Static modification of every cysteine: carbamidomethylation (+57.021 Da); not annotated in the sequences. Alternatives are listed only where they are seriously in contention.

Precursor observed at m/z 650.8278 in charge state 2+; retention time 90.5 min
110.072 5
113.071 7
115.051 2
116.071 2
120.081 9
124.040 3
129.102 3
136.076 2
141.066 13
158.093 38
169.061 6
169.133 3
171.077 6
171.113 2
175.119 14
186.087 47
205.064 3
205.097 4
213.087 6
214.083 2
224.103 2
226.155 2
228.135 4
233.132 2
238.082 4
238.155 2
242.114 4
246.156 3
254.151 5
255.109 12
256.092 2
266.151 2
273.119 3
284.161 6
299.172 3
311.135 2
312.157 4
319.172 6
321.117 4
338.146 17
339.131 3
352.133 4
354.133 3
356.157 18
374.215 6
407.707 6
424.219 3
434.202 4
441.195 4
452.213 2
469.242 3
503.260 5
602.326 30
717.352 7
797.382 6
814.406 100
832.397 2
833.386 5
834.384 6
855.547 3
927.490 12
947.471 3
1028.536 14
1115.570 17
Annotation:
- a2, 158.09
- b2-NH3, 169.06
- y1, 175.12
- b2, 186.09
- PD internal, 213.09
- y2, 246.16
- b3-H2O, 255.11
- b3-NH3, 256.09
- b3, 273.12
- PDV internal, 312.16
- b4-H2O, 356.16
- y3, 374.22
- y7 2+, 407.71
- b5-H2O, 469.24
- y4, 503.26
- y5, 602.33
- y6, 717.35
- y7-NH3, 797.38
- y7, 814.41
- y8, 927.49
- y9, 1028.54
- y10, 1115.57
Ranking:
#1 NASTLPDVEQAR [0.99]
Molecular formula: C53H89N17O21
Intensity explained: 67%
Source protein: Protein-L-isoaspartate O-methyltransferase (L490_4284, A0ABR4RJD0)
Organism: Bordetella bronchiseptica
Observed mass: 1299.641 Da

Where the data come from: Derived from Bordetella bronchiseptica. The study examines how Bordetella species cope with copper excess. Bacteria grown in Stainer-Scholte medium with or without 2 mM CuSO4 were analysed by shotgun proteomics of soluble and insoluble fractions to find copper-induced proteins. The sample: material: cells; medium: Stainer-Scholte medium. Proteins were digested with trypsin. Instrument of acquisition: Q Exactive.